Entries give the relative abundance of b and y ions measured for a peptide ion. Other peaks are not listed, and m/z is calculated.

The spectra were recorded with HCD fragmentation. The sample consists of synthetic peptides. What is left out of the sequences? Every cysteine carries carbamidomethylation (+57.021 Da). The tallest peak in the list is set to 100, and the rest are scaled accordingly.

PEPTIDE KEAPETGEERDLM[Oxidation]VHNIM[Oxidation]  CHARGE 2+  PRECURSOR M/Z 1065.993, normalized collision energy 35
mz=166.053, RelativeIntensity=51, label=y1+
mz=258.145, RelativeIntensity=14, label=b2+
mz=279.137, RelativeIntensity=23, label=y2+
mz=329.182, RelativeIntensity=100, label=b3+
mz=393.180, RelativeIntensity=29, label=y3+
mz=530.239, RelativeIntensity=82, label=y4+
mz=555.277, RelativeIntensity=22, label=b5+
mz=629.308, RelativeIntensity=15, label=y5+
mz=656.325, RelativeIntensity=14, label=b6+
mz=678.326, RelativeIntensity=6, label=b12++
mz=713.346, RelativeIntensity=9, label=b7+
mz=751.843, RelativeIntensity=16, label=b13++
mz=776.343, RelativeIntensity=8, label=y6+
mz=801.377, RelativeIntensity=14, label=b14++
mz=842.389, RelativeIntensity=16, label=b8+
mz=869.907, RelativeIntensity=80, label=b15++
mz=901.906, RelativeIntensity=17, label=y15++
mz=926.928, RelativeIntensity=67, label=b16++
mz=971.432, RelativeIntensity=8, label=b9+
mz=983.470, RelativeIntensity=29, label=b17++
mz=1127.533, RelativeIntensity=8, label=b10+
mz=1242.560, RelativeIntensity=26, label=b11+

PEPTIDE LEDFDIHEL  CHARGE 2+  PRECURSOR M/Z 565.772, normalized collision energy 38
mz=132.102, RelativeIntensity=4, label=y1+
mz=243.134, RelativeIntensity=48, label=b2+
mz=261.145, RelativeIntensity=2, label=y2+
mz=358.161, RelativeIntensity=11, label=b3+
mz=398.203, RelativeIntensity=100, label=y3+
mz=511.287, RelativeIntensity=16, label=y4+
mz=620.256, RelativeIntensity=4, label=b5+
mz=626.314, RelativeIntensity=11, label=y5+
mz=773.383, RelativeIntensity=9, label=y6+
mz=870.399, RelativeIntensity=3, label=b7+
mz=888.410, RelativeIntensity=12, label=y7+
mz=999.442, RelativeIntensity=4, label=b8+
mz=1017.452, RelativeIntensity=7, label=y8+

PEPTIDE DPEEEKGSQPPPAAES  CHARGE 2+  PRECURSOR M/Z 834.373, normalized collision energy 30
mz=213.087, RelativeIntensity=7, label=b2+
mz=235.092, RelativeIntensity=2, label=y2+
mz=306.130, RelativeIntensity=2, label=y3+
mz=342.130, RelativeIntensity=11, label=b3+
mz=471.172, RelativeIntensity=13, label=b4+
mz=474.219, RelativeIntensity=16, label=y5+
mz=500.715, RelativeIntensity=2, label=b9++
mz=549.241, RelativeIntensity=8, label=b10++
mz=571.272, RelativeIntensity=40, label=y6+
mz=597.767, RelativeIntensity=10, label=b11++
mz=600.215, RelativeIntensity=15, label=b5+
mz=646.294, RelativeIntensity=7, label=b12++
mz=668.325, RelativeIntensity=100, label=y7+
mz=681.812, RelativeIntensity=9, label=b13++
mz=717.331, RelativeIntensity=5, label=b14++
mz=728.310, RelativeIntensity=6, label=b6+
mz=781.852, RelativeIntensity=2, label=b15++
mz=785.331, RelativeIntensity=4, label=b7+
mz=796.384, RelativeIntensity=16, label=y8+
mz=872.363, RelativeIntensity=15, label=b8+
mz=1000.422, RelativeIntensity=46, label=b9+
mz=1068.532, RelativeIntensity=4, label=y11+
mz=1097.475, RelativeIntensity=9, label=b10+
mz=1194.527, RelativeIntensity=4, label=b11+
mz=1197.575, RelativeIntensity=3, label=y12+
mz=1326.617, RelativeIntensity=3, label=y13+
mz=1362.617, RelativeIntensity=2, label=b13+
mz=1433.654, RelativeIntensity=3, label=b14+

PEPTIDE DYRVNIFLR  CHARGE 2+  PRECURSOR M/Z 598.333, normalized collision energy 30
mz=175.119, RelativeIntensity=7, label=y1+
mz=435.271, RelativeIntensity=1, label=y3+
mz=459.288, RelativeIntensity=1, label=y7++
mz=540.819, RelativeIntensity=100, label=y8++
mz=548.355, RelativeIntensity=1, label=y4+
mz=662.398, RelativeIntensity=3, label=y5+
mz=761.467, RelativeIntensity=4, label=y6+
mz=908.462, RelativeIntensity=4, label=b7+
mz=1021.547, RelativeIntensity=3, label=b8+

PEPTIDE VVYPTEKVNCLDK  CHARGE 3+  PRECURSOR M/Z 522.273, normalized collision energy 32
mz=147.113, RelativeIntensity=8, label=y1+
mz=199.144, RelativeIntensity=29, label=b2+
mz=262.140, RelativeIntensity=8, label=y2+
mz=375.224, RelativeIntensity=2, label=y3+
mz=438.734, RelativeIntensity=3, label=y7++
mz=503.255, RelativeIntensity=2, label=y8++
mz=535.254, RelativeIntensity=3, label=y4+
mz=553.779, RelativeIntensity=16, label=y9++
mz=602.306, RelativeIntensity=100, label=y10++
mz=649.297, RelativeIntensity=9, label=y5+
mz=683.837, RelativeIntensity=59, label=y11++
mz=733.371, RelativeIntensity=5, label=y12++
mz=748.366, RelativeIntensity=12, label=y6+
mz=876.461, RelativeIntensity=11, label=y7+
mz=1005.503, RelativeIntensity=10, label=y8+
mz=1106.551, RelativeIntensity=14, label=y9+
mz=1203.604, RelativeIntensity=6, label=y10+